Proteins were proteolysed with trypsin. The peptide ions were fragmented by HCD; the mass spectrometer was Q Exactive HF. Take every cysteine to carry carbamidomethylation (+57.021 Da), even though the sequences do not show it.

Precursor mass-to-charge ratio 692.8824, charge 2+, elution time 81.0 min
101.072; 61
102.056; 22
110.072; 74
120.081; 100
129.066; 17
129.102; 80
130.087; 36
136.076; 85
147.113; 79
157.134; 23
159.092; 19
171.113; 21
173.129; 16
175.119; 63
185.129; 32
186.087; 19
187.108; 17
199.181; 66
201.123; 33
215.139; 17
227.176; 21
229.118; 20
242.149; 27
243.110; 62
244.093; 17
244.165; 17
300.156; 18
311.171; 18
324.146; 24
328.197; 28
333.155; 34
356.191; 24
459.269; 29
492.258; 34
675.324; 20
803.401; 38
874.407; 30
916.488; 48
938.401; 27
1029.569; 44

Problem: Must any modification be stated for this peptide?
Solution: Negative.

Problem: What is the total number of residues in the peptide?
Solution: It has 13 residues.

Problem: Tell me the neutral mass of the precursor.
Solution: Taking the proton mass 1.00728 off the m/z and then multiplying by 2 gives 1383.750 Da.

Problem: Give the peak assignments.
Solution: 175.119: y1 +R | 459.269: y4 +GQV | 803.401: y7 +TQD | 916.488: y8 +L | 1029.569: y9 +L | 129.066: b2 +AG | 243.110: b3 +N | 356.191: b4 +I | 101.072: a2 | 328.197: a4

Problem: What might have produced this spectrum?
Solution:
#1 AGNILLTQDGQVR, 99%